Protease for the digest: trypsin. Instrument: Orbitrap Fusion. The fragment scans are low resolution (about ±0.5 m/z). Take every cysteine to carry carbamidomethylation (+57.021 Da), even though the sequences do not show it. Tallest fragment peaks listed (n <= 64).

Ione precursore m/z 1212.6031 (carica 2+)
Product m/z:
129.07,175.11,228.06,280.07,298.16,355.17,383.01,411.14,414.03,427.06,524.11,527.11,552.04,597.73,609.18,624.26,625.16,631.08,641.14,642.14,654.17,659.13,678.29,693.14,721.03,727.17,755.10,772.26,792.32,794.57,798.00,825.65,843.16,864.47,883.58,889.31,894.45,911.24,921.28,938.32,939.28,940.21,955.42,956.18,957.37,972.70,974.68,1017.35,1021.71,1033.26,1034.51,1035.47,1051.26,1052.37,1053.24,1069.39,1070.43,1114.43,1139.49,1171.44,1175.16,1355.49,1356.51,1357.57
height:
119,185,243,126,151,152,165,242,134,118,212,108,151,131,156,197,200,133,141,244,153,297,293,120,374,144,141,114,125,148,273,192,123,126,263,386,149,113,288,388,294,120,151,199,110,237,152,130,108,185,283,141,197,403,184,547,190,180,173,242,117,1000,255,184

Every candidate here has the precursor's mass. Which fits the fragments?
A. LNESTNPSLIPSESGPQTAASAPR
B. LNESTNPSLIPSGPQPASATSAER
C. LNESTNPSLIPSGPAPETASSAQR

The answer is B. The counts of b and y ions that match are 13 for A, 17 for B and 14 for C.

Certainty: 99%
Peak labels:
175.11,y1
228.06,b2
427.06,b4-NH3
527.11,b5-H2O
631.08,a6
641.14,b6-H2O
642.14,b6-NH3
659.13,b6
678.29,y14 2+
721.03,y7
792.32,y8
843.16,b8
883.58,y18 2+
889.31,y9
938.32,b9-H2O
956.18,b9
957.37,b9 isotope
1017.35,y10
1034.51,y21 2+
1052.37,b10-NH3
1053.24,b10-NH3 isotope
1069.39,b10
1070.43,b10 isotope
1114.43,y11
1171.44,y12
1355.49,y14
1356.51,y14 isotope